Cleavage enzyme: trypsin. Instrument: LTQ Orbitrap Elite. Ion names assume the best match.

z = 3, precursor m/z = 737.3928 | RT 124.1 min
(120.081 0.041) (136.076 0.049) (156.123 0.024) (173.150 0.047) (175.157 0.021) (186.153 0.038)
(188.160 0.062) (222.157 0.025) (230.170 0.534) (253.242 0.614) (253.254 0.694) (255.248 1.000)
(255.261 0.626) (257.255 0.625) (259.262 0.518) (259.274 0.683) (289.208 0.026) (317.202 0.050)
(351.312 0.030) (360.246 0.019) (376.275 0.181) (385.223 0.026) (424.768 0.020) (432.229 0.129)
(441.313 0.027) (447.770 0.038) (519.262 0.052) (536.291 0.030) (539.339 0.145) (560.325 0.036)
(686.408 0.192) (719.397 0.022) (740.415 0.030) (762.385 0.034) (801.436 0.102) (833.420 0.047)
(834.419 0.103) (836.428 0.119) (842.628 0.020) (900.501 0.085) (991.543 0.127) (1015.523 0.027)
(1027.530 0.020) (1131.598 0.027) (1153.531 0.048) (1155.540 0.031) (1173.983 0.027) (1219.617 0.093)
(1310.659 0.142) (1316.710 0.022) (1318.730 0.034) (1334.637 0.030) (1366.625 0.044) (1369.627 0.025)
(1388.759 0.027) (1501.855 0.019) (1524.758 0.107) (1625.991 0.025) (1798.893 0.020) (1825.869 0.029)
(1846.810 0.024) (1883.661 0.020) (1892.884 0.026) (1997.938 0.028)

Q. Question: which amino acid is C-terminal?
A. Lysine, symbol K.

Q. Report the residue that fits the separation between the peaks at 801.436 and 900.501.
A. It works out to 99.065, which fits valine (V) (residue mass 99.068).

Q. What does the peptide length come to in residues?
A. It contains 13 residues.

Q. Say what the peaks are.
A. 376.275 -> y1 +K(tmt), 539.339 -> y2 +Y, 686.408 -> y3 +F, 801.436 -> y4 +D, 900.501 -> y5 +V, 1015.523 -> y6 +D, 1219.617 -> y8 +GF, 1334.637 -> y9 +N(deam), 317.202 -> b1 +(tmt)-S, 432.229 -> b2 +D, 519.262 -> b3 +S, 991.543 -> b5 +K(tmt)N(deam), 1310.659 -> b8 +GFD, 1524.758 -> b10 +VD, 289.208 -> a1, 560.325 -> internal DSK(tmt), 120.081 -> immonium F, 136.076 -> immonium Y, 230.170 -> cleaved tag

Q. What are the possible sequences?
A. (tmt)-SDSK(tmt)N(deam)GFDVDFYK(tmt)
P(correct): 0.99

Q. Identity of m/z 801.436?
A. It is y4 at m/z 801.436: the last 4 residues (DFYK), charge 1+.

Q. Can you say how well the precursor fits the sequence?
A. Calculated m/z 737.3910 implies an error of +2.5 ppm.

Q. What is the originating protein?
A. Vitellogenin (MGAL_10B083961, A0A8B6F3S5), residues 890 to 902.